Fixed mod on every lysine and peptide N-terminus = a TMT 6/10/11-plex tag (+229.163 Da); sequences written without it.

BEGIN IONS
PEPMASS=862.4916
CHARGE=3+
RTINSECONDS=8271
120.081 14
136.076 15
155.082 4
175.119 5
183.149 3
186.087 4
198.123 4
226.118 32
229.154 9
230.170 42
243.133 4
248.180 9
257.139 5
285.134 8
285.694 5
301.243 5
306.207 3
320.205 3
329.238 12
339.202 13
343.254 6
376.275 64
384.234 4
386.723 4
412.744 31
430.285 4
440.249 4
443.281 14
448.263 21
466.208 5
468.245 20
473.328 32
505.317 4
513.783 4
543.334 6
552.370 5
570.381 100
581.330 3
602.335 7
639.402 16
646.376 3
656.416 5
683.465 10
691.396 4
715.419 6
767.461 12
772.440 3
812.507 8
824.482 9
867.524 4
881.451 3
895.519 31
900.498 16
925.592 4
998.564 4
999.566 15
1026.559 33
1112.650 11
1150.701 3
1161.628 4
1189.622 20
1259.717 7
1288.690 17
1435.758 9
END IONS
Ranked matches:
- VNPVQGAMYVFPQIEIPPK: confident
Modified residues: only the fixed ones; Formula: C116[13C]8H195N25[15N]2O30S; Precursor mass error: +1.4 ppm; Backbone bonds with an ion: 16 of 18; Source protein: alanine transaminase (Alat, Q9VYD9); Residues: 484-502; Organism: Drosophila melanogaster; Residues the ladder does not order: P3-V4, P12-Q13
Fragment ions: imm F at 120.081 | imm Y at 136.076 | internal QG at 186.087 | internal PQ-CO at 198.123 | internal PQ at 226.118 | cleaved tag at 230.170 | internal IE at 243.133 | y3(2+) at 285.694 | a1 at 301.243 | b1 at 329.238 | internal PQI at 339.202 | y1 at 376.275 | b2 at 443.281 | internal PQIE at 468.245 | y2 at 473.328 | y3-H2O at 552.370 | y3 at 570.381 | internal PQIEI at 581.330 | b4 at 639.402 | y4 at 683.465 | b5 at 767.461 | y5 at 812.507 | b6 at 824.482 | a7 at 867.524 | b7 at 895.519 | y6 at 925.592 | a8 at 998.564 | b8 at 1026.559 | y8 at 1150.701 | a9 at 1161.628 | b9 at 1189.622 | b10 at 1288.690 | b11 at 1435.758

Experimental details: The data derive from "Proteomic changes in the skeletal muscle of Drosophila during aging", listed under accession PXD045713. Species sampled: Drosophila melanogaster. Sample details: run type: fraction series; strain: w1118; material: thorax (skeletal muscle), male; mixed conditions: age 1 week and 8 weeks; fraction: 11. The digestion used trypsin. Fragmentation by HCD; spectra measured on Orbitrap Fusion.